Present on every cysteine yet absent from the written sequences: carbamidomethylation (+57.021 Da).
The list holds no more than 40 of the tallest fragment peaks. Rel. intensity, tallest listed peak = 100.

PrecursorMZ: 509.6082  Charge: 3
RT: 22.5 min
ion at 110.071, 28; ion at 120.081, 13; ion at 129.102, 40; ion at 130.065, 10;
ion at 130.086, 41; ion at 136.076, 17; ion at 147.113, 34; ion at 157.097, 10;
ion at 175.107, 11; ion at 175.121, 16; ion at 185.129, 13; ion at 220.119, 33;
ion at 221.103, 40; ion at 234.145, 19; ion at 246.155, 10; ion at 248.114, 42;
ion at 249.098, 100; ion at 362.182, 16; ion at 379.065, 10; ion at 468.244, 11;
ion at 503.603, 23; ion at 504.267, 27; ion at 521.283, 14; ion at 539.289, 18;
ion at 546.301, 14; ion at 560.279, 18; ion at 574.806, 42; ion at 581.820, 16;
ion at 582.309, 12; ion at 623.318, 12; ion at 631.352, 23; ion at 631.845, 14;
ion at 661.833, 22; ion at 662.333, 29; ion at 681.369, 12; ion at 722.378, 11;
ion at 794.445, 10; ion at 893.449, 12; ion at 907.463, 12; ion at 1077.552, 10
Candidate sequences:
* QHIAALGRPDFSSK (almost certain, 99%)
Chemical formula: C67H107N21O20
Calculated mass: 1525.8001 Da
Mass error: +1.7 ppm
Order not shown by the fragments: Q1-H2, G7-D10, F11-S12
Annotated peaks:
ion at 110.071, 28 = immonium H; ion at 120.081, 13 = immonium F; ion at 129.102, 40 = y1-H2O; ion at 130.065, 10 = ?;
ion at 130.086, 41 = y1-NH3; ion at 136.076, 17 = ?; ion at 147.113, 34 = y1; ion at 157.097, 10 = ?;
ion at 175.107, 11 = ?; ion at 175.121, 16 = ?; ion at 185.129, 13 = IA internal; ion at 220.119, 33 = ?;
ion at 221.103, 40 = ?; ion at 234.145, 19 = y2; ion at 246.155, 10 = ?; ion at 248.114, 42 = b2-H2O;
ion at 249.098, 100 = b2-NH3; ion at 362.182, 16 = b3-NH3; ion at 379.065, 10 = ?; ion at 468.244, 11 = y4;
ion at 503.603, 23 = prec-H2O 3+; ion at 504.267, 27 = ?; ion at 521.283, 14 = b5; ion at 539.289, 18 = y10 2+;
ion at 546.301, 14 = ?; ion at 560.279, 18 = ?; ion at 574.806, 42 = y11 2+; ion at 581.820, 16 = ?;
ion at 582.309, 12 = ?; ion at 623.318, 12 = ?; ion at 631.352, 23 = y12 2+; ion at 631.845, 14 = ?;
ion at 661.833, 22 = ?; ion at 662.333, 29 = ?; ion at 681.369, 12 = ?; ion at 722.378, 11 = ?;
ion at 794.445, 10 = ?; ion at 893.449, 12 = y8; ion at 907.463, 12 = ?; ion at 1077.552, 10 = ?

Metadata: Digested with trypsin. Acquired with HCD fragmentation.